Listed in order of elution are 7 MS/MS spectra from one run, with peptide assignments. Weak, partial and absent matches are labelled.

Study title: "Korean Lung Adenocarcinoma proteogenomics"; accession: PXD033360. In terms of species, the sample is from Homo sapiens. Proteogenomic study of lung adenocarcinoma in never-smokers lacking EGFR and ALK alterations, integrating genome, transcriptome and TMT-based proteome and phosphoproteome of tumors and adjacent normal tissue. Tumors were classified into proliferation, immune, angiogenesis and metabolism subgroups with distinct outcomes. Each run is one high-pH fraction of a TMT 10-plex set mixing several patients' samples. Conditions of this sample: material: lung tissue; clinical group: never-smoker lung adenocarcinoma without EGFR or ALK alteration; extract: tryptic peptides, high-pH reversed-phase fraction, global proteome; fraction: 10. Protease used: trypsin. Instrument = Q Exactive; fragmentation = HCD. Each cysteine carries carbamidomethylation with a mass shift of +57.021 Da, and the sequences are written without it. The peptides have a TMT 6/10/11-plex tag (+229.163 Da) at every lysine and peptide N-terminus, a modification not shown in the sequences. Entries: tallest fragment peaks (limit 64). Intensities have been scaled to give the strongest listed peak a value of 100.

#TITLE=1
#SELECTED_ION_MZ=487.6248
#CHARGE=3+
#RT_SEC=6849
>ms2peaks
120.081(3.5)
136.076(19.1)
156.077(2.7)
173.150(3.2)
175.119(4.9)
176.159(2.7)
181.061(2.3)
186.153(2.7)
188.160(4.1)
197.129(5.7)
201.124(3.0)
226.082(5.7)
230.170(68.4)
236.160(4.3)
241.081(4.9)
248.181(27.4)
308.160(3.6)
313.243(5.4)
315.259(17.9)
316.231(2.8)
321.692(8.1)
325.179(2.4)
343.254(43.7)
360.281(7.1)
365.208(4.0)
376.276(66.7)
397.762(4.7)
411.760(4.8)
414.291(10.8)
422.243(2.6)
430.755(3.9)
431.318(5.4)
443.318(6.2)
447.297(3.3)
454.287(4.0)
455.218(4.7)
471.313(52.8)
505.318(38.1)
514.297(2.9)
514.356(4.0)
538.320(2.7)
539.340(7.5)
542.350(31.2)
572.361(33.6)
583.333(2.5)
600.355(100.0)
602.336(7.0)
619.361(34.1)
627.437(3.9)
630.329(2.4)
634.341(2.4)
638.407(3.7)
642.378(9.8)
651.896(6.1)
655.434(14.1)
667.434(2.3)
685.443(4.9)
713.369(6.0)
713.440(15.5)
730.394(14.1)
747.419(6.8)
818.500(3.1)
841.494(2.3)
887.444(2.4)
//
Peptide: IQELQNEK at M+1 (0.99)
PTMs: only the fixed ones; Explained intensity: 67%; Taxon: Homo sapiens; Precursor neutral mass: 1459.853 Da (M+1 peak)
Fragment annotation: 600.36: b3, 230.17: intact tag, 376.28: y1, 471.31: b2, 343.25: b1, 505.32: y2, 619.36: y3, 572.36: a3, 315.26: a1, 713.44: b4, 730.39: y4-NH3, 602.34: y3-NH3, 747.42: y4, 443.32: a2, 685.44: a4, 365.21: y4-H2O^2, 454.29: b2-NH3, 430.76: y5^2, 422.24: y5-NH3^2, 583.33: b3-NH3, 841.49: b5

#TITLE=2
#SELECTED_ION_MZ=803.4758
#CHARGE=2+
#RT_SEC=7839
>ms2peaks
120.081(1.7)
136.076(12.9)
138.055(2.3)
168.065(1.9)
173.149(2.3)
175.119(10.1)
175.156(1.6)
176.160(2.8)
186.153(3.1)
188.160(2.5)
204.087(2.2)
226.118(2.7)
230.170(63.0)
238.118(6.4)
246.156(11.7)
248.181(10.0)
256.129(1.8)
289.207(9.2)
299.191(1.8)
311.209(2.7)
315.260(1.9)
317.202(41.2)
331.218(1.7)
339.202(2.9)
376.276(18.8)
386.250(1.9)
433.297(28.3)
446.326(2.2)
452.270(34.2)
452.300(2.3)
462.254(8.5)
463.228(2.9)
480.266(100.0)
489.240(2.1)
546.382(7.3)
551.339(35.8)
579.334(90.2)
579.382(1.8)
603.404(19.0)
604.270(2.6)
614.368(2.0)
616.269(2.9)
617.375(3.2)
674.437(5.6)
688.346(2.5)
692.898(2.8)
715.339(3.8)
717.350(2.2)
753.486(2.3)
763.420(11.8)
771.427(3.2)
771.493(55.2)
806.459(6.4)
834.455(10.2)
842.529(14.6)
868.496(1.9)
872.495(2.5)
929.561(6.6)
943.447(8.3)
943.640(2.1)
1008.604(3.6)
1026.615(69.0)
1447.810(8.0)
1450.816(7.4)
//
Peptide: SYVPSAPAGLGK at M+1 (0.99)
PTMs: only the fixed ones; Explained intensity: 84%; Taxon: Homo sapiens; Precursor neutral mass: 1604.937 Da (M+1 peak)
Fragment annotation: 480.27: b2, 579.33: b3, 1026.62: y9, 230.17: intact tag, 771.49: y6, 317.20: b1, 551.34: a3, 452.27: a2, 433.30: y2, 603.40: y4, 376.28: y1, 842.53: y7, 136.08: immonium Y, 763.42: b5, 834.46: b6, 289.21: a1, 462.25: b2-H2O, 546.38: y3, 929.56: y8, 806.46: a6, 238.12: int. PSA-H2O, 674.44: y5, 1008.60: y9-H2O, 339.20: int. PAGL, 226.12: int. PAG, 386.25: y6^2, 256.13: int. PSA

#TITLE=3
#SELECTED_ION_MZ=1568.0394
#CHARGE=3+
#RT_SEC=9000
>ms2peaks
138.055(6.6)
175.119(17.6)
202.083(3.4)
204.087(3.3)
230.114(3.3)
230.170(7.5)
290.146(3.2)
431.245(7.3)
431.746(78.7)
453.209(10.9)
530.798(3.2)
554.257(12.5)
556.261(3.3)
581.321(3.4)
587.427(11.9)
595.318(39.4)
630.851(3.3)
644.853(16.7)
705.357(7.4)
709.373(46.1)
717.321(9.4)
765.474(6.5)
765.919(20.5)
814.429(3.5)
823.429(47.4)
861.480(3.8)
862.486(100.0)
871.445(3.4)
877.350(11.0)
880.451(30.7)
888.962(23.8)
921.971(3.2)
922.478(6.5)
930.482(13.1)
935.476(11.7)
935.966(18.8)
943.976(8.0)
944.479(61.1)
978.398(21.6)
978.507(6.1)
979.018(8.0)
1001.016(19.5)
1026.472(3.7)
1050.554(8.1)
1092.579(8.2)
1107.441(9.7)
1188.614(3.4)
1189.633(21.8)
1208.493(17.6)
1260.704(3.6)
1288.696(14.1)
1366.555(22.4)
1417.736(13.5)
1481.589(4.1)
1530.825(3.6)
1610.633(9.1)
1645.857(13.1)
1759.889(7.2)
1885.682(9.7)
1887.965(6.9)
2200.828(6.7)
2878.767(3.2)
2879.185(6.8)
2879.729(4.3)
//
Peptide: KCDPTEVELDNQIVTATQSN[Deamidated]ICDEDSATETCYTYDR at M+1 (0.80); alternatively KCDPTEVELDNQIVTATQ[Deamidated]SNICDEDSATETCYTYDR at M+1 (0.05); alternatively anything else (0.15)
Taxon: Homo sapiens; Precursor neutral mass: 4701.096 Da (M+1 peak)
Fragment annotation (top candidate): 862.49: b3, 431.75: b3^2, 944.48: b12^2, 823.43: b10^2, 709.37: b8^2, 595.32: b6^2, 880.45: b11^2, 1366.56: y11, 1189.63: b6, 978.40: y7, 765.92: b9^2, 1001.02: b13^2, 935.97: b12-NH3^2, 175.12: y1, 1208.49: y9, 644.85: b7^2, 1288.70: b7, 1417.74: b8, 1645.86: b10, 554.26: y4, 587.43: b1, 935.48: b12-H2O^2, 877.35: y6, 453.21: y3, 1107.44: y8, 1885.68: y15, 717.32: y5, 1610.63: y13, 1050.55: b14^2, 230.17: intact tag, 1759.89: b11, 1887.97: b12, 2200.83: y18, 1481.59: y12, 1530.83: b9, 1260.70: a7, 814.43: b10-H2O^2, 871.45: b11-H2O^2, 230.11: int. TQ, 556.26: int. PTEVE, 290.15: y2, 530.80: b5^2

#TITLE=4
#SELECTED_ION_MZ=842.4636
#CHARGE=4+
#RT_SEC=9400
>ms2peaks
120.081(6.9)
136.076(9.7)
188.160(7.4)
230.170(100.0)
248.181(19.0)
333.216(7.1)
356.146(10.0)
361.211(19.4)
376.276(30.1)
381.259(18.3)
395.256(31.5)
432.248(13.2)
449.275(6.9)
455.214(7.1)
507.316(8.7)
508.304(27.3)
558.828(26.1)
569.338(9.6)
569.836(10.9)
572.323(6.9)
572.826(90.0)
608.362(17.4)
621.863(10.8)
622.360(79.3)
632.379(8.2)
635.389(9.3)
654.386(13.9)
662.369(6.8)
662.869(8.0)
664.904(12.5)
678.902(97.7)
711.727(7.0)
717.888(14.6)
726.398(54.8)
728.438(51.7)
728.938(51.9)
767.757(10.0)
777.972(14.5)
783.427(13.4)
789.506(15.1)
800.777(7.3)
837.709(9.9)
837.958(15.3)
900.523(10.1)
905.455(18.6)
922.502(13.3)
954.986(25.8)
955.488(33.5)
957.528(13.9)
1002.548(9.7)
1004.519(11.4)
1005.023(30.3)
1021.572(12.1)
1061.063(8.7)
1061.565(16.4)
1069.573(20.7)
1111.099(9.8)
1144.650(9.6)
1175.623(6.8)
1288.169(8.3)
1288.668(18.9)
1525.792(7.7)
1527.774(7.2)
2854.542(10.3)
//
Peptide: MAKPEEVLVVENDQGEVVREFMK at M+3 (0.99)
PTMs: only the fixed ones; Explained intensity: 77%; Taxon: Homo sapiens; Precursor neutral mass: 3365.825 Da (M+3 peak)
Fragment annotation: 230.17: intact tag, 678.90: b8^2, 572.83: b6^2, 622.36: b7^2, 726.40: y10^2, 728.94: b9^2 iso1, 728.44: b9^2, 955.49: y14^2 iso1, 395.26: b3^2, 1005.02: y15^2 iso1, 376.28: y1, 508.30: b5^2, 954.99: y14^2, 361.21: b1, 1288.67: y20^2 iso1, 905.46: y13^2, 1061.57: y16^2 iso1, 789.51: b3, 717.89: y10-NH3^2, 777.97: b10^2, 654.39: y3, 783.43: y4, 922.50: y5-NH3, 432.25: b2, 1021.57: y6-NH3, 1004.52: y15^2, 569.84: y7^2 iso1, 356.15: int. PEE, 569.34: y7^2, 1144.65: b6, 507.32: y2, 1061.06: y16^2, 1288.17: y20^2, 662.87: y9^2 iso1, 333.22: a1, 455.21: int. PEEV, 120.08: immonium F, 662.37: y9^2

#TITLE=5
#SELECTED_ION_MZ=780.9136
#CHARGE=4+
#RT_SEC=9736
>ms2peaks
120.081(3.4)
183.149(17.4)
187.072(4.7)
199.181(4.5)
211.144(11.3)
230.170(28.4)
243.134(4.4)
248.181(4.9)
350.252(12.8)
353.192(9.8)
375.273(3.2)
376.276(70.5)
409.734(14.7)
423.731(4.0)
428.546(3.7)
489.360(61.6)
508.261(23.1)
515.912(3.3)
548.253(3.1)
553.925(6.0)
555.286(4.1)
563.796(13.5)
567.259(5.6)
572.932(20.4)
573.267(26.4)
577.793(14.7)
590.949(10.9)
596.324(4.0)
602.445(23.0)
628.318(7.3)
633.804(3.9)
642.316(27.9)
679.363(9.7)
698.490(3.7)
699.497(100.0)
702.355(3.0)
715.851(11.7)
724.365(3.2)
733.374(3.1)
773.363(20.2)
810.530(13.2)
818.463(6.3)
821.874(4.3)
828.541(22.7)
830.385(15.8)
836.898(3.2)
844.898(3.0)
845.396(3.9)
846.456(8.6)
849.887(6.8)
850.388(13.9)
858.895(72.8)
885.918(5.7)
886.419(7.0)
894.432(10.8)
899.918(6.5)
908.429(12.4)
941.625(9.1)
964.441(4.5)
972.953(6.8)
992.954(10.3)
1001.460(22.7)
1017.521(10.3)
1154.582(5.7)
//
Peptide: YDAM[Oxidation]ALGNHEFDNGVEGLIEPLLK at M+1 (0.75); alternatively YDAM[Oxidation]ALGNHEFDN[Deamidated]GVEGLIEPLLK (0.10); alternatively anything else (0.15)
Deamidation and a 13C precursor both add about 1 Da.
Taxon: Homo sapiens; Precursor neutral mass: 3119.625 Da (M+1 peak)
Fragment annotation (top candidate): 699.50: y4, 376.28: y1, 489.36: y2, 230.17: intact tag, 508.26: b2, 602.45: y3, 828.54: y5, 810.53: y5-H2O, 350.25: y4^2, 1017.52: b8-CH4SO, 941.63: y6, 846.46: b6-CH4SO, 1154.58: b9-CH4SO, 120.08: immonium F, 733.37: b5-CH4SO

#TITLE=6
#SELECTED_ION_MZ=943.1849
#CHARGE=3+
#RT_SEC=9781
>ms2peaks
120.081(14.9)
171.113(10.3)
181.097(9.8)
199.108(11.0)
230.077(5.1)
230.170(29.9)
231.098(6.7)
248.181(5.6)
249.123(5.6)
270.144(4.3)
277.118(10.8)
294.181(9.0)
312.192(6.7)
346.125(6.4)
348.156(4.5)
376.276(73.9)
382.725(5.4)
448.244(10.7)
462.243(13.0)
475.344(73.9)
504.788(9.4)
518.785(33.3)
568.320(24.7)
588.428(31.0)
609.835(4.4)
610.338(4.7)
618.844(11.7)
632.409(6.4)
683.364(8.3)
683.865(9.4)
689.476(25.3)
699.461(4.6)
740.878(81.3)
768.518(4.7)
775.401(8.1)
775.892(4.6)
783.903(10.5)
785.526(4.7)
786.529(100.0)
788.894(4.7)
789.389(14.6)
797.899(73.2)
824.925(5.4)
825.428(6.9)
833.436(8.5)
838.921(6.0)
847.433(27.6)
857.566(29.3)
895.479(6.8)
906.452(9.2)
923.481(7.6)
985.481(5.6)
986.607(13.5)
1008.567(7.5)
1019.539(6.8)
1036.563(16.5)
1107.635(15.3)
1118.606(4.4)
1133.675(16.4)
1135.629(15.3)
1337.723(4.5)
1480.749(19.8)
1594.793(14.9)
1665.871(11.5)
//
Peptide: RFVCMLVTEDNVFEAPTIVK at M+1 (0.99)
PTMs: only the fixed ones; Explained intensity: 91%; Taxon: Homo sapiens; Precursor neutral mass: 2826.533 Da (M+1 peak)
Fragment annotation: 786.53: y5, 740.88: b10^2, 376.28: y1, 475.34: y2, 797.90: b11^2, 518.79: b6^2, 588.43: y3, 230.17: intact tag, 857.57: y6, 847.43: b12^2, 689.48: y4, 568.32: b7^2, 1480.75: b10, 1036.56: b6, 1133.68: y8, 1135.63: b7, 1107.64: a7, 1594.79: b11, 120.08: immonium F, 789.39: b11-NH3^2, 986.61: y7, 462.24: b5^2, 618.84: b8^2, 199.11: int. PT, 277.12: int. FE, 171.11: int. PT-CO, 181.10: int. PT-H2O, 683.87: b9^2 iso1, 906.45: b5-NH3, 294.18: int. PTI-H2O, 683.36: b9^2, 923.48: b5, 1008.57: a6, 1019.54: b6-NH3, 895.48: a5, 231.10: int. TE, 312.19: int. PTI, 632.41: b3, 346.13: int. TED, 838.92: b12-NH3^2, 249.12: int. FE-CO, 985.48: b14^2, 230.08: int. DN, 788.89: b11-H2O^2, 610.34: b8-H2O^2 iso1, 768.52: y5-H2O, 348.16: int. FEA, 1118.61: b7-NH3, 609.84: b8-H2O^2, 270.14: int. APT

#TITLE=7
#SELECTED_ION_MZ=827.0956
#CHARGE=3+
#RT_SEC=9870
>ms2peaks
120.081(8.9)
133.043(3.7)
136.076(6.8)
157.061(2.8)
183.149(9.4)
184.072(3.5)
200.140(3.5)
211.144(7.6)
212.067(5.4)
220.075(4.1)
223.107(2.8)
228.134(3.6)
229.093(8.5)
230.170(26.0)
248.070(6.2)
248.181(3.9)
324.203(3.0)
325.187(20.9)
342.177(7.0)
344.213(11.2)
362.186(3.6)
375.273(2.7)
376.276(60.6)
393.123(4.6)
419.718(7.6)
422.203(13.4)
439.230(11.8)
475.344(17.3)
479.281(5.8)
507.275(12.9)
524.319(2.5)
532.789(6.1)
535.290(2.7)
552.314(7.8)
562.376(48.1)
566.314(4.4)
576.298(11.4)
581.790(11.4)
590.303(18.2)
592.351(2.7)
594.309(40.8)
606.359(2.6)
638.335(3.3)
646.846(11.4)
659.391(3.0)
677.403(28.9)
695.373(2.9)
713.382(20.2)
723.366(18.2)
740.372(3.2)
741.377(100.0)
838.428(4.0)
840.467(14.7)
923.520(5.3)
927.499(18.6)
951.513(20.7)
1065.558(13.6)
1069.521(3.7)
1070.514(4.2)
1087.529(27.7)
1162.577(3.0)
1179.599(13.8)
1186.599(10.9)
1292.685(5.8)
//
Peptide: NYSFPLNNLVCSYDSVK at M+1 (0.99)
PTMs: only the fixed ones; Explained intensity: 84%; Taxon: Homo sapiens; Precursor neutral mass: 2478.265 Da (M+1 peak)
Fragment annotation: 741.38: b4, 376.28: y1, 562.38: y3, 594.31: b3, 677.40: y4, 1087.53: y7, 230.17: intact tag, 325.19: int. PLN, 951.51: b6, 713.38: a4, 927.50: y6, 723.37: b4-H2O, 475.34: y2, 840.47: y5, 1179.60: b8, 1065.56: b7, 507.28: b2, 439.23: int. PLNN, 576.30: b3-H2O, 344.21: b1, 1186.60: y8, 183.15: int. PL-CO, 120.08: immonium F, 229.09: int. NN, 552.31: int. PLNNL, 211.14: int. PL, 342.18: int. LNN, 136.08: immonium Y, 248.07: int. CS, 1292.69: b9, 479.28: a2, 923.52: a6, 566.31: a3, 220.08: int. CS-CO, 838.43: b5, 1069.52: y7-H2O, 133.04: immonium C(cam), 228.13: int. LN, 200.14: int. LN-CO, 659.39: y4-H2O, 1162.58: b8-NH3